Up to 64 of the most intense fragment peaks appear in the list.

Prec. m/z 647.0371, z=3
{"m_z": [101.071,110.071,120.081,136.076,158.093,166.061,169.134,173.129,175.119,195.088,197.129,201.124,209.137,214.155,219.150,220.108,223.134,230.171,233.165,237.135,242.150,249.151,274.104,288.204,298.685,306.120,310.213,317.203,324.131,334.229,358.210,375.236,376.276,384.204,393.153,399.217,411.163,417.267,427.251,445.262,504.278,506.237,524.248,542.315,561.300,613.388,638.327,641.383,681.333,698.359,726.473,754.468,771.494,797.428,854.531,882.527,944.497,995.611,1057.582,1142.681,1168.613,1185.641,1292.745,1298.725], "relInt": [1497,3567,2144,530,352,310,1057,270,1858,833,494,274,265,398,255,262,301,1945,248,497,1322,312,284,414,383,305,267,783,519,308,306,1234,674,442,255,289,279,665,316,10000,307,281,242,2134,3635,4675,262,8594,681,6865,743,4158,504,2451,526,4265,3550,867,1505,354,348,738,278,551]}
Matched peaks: y(1) (175.119); y(2) (288.204); y(3) (375.236); y(4) (504.278); y(5) (561.300); y(6) (698.359); y(7) (797.428); y(7)^2 (399.217); y(8) (944.497); y(9) (1057.582); y(10) (1185.641); y(11) (1298.725); b(1) (317.203); b(2) (445.262); b(3) (542.315); b(4) (641.383); b(5) (754.468); b(6) (882.527); b(7) (995.611); b(8) (1142.681); y(1)-NH3 (158.093); y(3)-NH3 (358.210); y(6)-NH3 (681.333); y(10)-NH3 (1168.613); b(2)-H2O (427.251); a(2) (417.267); a(4) (613.388); a(5) (726.473); a(6) (854.531); internal-PV-CO (169.134); internal-SL-CO (173.129); internal-HG (195.088); internal-PV (197.129); internal-SL (201.124); internal-LQ-CO (214.155); internal-VH (237.135); internal-LQ (242.150); internal-GES (274.104); internal-HGE-H2O (306.120); internal-PVL (310.213); internal-HGE (324.131); internal-FVH (384.204); internal-HGES (411.163); imm Q (101.071); imm H (110.071); imm F (120.081); whole tag (230.171)
Interpretation: [+229.1629]-SQPVLQIFVHGESLR
Certainty: secure
Also possible: none in contention
Modified residues: a TMT 6/10/11-plex tag on the N-terminus | Error: +0.2 ppm | Backbone bonds with an ion: 14 of 14 | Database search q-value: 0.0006 | Protein: Long-chain-fatty-acid--CoA ligase 5 (ACSL5, Q9ULC5) | Protein positions: 565-579

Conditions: The sample material stems from Homo sapiens. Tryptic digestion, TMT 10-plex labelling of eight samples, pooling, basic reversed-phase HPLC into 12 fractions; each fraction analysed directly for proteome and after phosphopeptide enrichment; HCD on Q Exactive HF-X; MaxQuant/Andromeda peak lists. Recorded for this sample: strain: iPSC line with NKX2-1 GFP and SFTPC tdTomato reporters; material: iPSC-derived alveolar epithelial type 2 cells; genotype: doxycycline-inducible KRAS G12D in AAVS1; extract: whole proteome; tmt mix: doxycycline vs vehicle. Digestion: trypsin. Measurements were performed with Q Exactive HF-X as the instrument. Fragments with a clear isotope pattern were recalculated as singly charged ions.